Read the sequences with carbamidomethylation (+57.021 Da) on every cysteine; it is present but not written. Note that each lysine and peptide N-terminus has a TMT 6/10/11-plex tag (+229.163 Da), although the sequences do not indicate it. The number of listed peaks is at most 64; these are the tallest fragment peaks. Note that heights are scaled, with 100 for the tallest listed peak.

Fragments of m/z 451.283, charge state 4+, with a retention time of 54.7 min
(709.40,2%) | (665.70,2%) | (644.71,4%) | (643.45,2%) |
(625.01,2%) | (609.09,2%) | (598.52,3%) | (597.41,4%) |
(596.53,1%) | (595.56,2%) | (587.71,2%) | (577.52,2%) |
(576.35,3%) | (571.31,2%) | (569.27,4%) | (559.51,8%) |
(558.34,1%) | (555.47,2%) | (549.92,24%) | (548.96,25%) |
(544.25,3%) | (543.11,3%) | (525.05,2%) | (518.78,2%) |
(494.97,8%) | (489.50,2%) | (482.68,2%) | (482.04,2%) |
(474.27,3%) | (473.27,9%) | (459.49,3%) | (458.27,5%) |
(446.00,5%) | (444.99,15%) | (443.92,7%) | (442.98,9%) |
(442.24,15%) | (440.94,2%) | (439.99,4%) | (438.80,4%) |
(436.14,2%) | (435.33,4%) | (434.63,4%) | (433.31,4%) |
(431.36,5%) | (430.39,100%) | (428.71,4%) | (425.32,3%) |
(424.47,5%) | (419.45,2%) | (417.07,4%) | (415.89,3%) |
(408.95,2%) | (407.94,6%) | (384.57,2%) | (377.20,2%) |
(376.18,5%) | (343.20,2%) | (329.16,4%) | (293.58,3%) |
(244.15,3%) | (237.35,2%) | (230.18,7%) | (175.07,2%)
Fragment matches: 376.18 -> y1 +K, 473.27 -> y2 +P, 494.97 -> y5^2 +ASK, 559.51 -> y6^2 +E, 430.39 -> y8^3 +AV, 442.98 -> b6^2, 377.20 -> y1 13C, 474.27 -> y2 13C
Suggested sequence: REAVEASKPK (99%)
Chemical formula: C71[13C]12H143N18[15N]3O22
Calculated monoisotopic mass: 1801.1030 Da
Cleavages seen: 6 of 9
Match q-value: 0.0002
Neutral mass: 1801.103 Da

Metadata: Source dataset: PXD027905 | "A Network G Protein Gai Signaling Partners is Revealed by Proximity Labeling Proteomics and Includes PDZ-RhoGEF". This sample is of Homo sapiens origin. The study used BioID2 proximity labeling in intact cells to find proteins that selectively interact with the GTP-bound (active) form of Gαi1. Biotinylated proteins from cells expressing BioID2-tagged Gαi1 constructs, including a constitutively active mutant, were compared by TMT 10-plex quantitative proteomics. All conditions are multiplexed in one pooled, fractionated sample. Digestion of the proteins employed trypsin. MS instrument: Orbitrap Fusion | fragmentation: CID. Fragment m/z values are accurate only to about 0.5.